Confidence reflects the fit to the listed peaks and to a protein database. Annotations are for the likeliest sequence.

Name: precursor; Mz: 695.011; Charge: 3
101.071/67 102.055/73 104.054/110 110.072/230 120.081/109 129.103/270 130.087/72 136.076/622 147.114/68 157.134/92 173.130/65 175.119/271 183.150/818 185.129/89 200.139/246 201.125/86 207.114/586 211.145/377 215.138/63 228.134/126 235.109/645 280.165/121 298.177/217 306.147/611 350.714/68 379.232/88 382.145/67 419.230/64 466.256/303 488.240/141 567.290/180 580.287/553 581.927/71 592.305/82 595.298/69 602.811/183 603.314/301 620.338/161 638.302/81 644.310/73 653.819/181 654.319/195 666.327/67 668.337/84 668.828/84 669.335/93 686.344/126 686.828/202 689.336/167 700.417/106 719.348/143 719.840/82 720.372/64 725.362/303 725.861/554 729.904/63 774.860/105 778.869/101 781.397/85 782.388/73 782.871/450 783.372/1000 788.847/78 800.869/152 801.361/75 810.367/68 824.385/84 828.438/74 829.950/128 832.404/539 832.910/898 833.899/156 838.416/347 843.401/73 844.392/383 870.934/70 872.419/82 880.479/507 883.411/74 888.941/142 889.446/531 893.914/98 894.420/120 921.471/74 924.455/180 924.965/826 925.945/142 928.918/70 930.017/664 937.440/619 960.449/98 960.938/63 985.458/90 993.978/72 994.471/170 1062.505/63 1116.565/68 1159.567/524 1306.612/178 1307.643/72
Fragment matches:
783.372	y15++
832.910	y16++
924.965	y18++
235.109	b2
136.076	immonium Y
306.147	b3
207.114	a2
725.861	y14++
889.446	y17++
175.119	y1
602.811	y12++
567.290	y11++
689.336	prec-NH3+++
104.054	immonium M
120.081	immonium F
700.417	y6
774.860	y15-NH3++
824.385	y16-NH3++
668.337	y13++
1116.565	y11-NH3
350.714	y6++
419.230	b4
Call: AYALVDN[+0.9840]MAGGGFDANLARR (75%); or AYALVDNMAGGGFDANLARR isolated at M+1 (5%); or another sequence or form (20%)

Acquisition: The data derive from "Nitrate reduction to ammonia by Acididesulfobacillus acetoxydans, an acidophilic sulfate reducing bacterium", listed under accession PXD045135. Taxon: Acididesulfobacillus acetoxydans. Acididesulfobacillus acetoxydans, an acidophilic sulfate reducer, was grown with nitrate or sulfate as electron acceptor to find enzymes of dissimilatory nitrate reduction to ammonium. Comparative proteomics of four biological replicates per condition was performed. Protease for the digest: trypsin. Spectra from Orbitrap Exploris 480, fragmentation method HCD.